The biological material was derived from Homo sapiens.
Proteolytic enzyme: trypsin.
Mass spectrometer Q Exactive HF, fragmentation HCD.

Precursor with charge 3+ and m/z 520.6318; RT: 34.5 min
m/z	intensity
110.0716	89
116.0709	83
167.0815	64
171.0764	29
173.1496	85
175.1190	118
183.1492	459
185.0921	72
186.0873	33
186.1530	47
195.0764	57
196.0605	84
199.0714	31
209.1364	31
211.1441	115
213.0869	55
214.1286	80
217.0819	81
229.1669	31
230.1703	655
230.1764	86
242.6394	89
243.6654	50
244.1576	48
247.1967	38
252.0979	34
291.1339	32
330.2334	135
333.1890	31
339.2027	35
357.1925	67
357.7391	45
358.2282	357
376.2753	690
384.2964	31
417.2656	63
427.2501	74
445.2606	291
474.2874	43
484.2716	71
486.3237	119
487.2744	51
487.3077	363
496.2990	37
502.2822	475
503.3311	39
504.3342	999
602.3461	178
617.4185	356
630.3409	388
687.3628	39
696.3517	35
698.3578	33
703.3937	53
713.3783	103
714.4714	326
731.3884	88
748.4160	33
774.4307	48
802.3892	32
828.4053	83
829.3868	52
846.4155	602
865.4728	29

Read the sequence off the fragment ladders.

The uncharged mass of the precursor at m/z 520.6318 (3+) is 1558.874 Da.

y ladder as read from the C-terminus, with water plus a proton (19.018) as the base:
y1 376.2753: +357.2575 = K(+229.16)
y2 504.3342: +128.0589 = Q
y3 617.4185: +113.0843 = L/I
y4 714.4714: +97.0529 = P
Gap from the last y ion to MH+: 845.41 = a stretch that the mass alone does not identify

With a proton (1.007) as the starting point, the b ladder from the N-terminus reads:
b1 358.2282: +357.2209 = Q with the terminal +229.16
b2 445.2606: +87.0324 = S
b3 502.2822: +57.0216 = G
b4 630.3409: +128.0587 = Q
b5 731.3884: +101.0475 = T
b6 846.4155: +115.0271 = D

The peptide (+229.16)-QSGQTDPLQK(+229.16) is the match, with a theoretical mass of 1558.872 Da. Caveat: nothing in these steps tells L from I.

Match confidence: high
Explained peaks: internal-PL-CO 183.1492, internal-DP-CO 185.0921, internal-GQ 186.0873, internal-TD-H2O 199.0714, internal-PL 211.1441, internal-DP 213.0869, internal-TD 217.0819, tag ion 230.1703, y2-NH3++ 244.1576, a1 330.2334, internal-PLQ 339.2027, y4++ 357.7391, b1 358.2282, y1 376.2753, a2 417.2656, b2-H2O 427.2501, b2 445.2606, a3 474.2874, b3-H2O 484.2716, y2-H2O 486.3237, y2-NH3 487.3077, b3 502.2822, y2 504.3342, a4 602.3461, y3 617.4185, b4 630.3409, a5 703.3937, b5-H2O 713.3783, y4 714.4714, b5 731.3884, b6-H2O 828.4053, b6-NH3 829.3868, b6 846.4155